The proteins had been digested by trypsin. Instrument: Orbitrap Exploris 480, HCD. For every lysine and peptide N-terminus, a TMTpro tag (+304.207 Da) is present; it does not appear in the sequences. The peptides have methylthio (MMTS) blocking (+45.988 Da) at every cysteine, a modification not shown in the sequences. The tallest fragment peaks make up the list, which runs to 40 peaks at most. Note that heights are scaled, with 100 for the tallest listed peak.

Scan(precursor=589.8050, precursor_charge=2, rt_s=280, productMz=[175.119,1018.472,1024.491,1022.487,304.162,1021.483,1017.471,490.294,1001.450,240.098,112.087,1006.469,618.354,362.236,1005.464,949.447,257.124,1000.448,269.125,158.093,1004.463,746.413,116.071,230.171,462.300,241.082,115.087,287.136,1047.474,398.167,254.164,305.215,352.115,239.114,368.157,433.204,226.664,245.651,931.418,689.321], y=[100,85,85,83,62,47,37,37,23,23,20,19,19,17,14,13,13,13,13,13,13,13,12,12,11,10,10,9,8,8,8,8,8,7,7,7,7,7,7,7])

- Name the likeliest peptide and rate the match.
  GQQQEER
Assignment confidence: 99%

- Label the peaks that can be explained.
  imm. R-NH3 (112.087) | y1-NH3 (158.093) | y1 (175.119) | y2-NH3 (287.136) | y2 (304.162) | cleaved tag (305.215) | b1 (362.236) | y3 (433.204) | a2 (462.300) | b2 (490.294) | b3 (618.354) | y5 (689.321) | b4 (746.413)

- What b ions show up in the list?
  b1, b2, b3 and b4.

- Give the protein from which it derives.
  Nuclear mitotic apparatus protein 1 (NUMA1, Q14980), residues 993 to 999.

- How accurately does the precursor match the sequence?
  m/z (calc) = 589.8079; error = -4.9 ppm.

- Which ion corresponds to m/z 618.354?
  Peak m/z 618.354 -> b3: the first 3 residues (GQQ), charge 1+.